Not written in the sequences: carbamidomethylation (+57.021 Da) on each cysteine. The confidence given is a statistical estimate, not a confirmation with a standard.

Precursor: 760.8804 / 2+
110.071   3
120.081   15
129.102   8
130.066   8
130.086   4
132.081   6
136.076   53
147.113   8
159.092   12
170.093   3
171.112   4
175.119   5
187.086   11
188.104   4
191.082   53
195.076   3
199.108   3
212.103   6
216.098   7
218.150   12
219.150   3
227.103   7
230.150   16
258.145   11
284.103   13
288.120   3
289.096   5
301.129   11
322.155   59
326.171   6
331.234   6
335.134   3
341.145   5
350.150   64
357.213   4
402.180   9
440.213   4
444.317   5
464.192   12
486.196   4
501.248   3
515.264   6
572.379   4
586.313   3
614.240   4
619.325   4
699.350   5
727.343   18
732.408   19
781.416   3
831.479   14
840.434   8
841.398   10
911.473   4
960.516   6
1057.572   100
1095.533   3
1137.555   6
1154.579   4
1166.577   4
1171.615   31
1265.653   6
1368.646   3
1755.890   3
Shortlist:
#1 YWNPEVCQLIAK, probability 99%
PTMs: only the fixed ones
Mass error: -2.0 ppm
Bond coverage: 10 of 11
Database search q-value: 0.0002
Organism: Verticillium dahliae
Stretches of unproven order: Y1-W2
Interpreted peaks:
129.10: y1-H2O
130.09: y1-NH3
136.08: imm Y
147.11: y1
159.09: imm W
199.11: int PE-CO
212.10: int NP
218.15: y2
227.10: int PE
289.10: int CQ
301.13: int WN
322.16: a2
326.17: int PEV
331.23: y3
341.15: int NPE
350.15: b2
402.18: int CQL
440.21: int NPEV
444.32: y4
464.19: b3
501.25: int VCQL
515.26: int CQLI
572.38: y5
586.31: y10++
727.34: int PEVCQL
732.41: y6
831.48: y7
960.52: y8
1057.57: y9
1154.58: y10-NH3
1171.62: y10

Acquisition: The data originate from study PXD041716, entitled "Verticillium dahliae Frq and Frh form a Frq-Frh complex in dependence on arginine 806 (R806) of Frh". Sample from Verticillium dahliae JR2. Experimental condition: strain: JR2; material: mycelium; medium: simulated xylem medium; time: 2 days; extract: GFP pull-down eluate. Protease for the digest: trypsin. Mass spectrometer used: Q Exactive HF. Peaks come from MaxQuant's processed lists, in which most multiply charged fragments are given as 1+.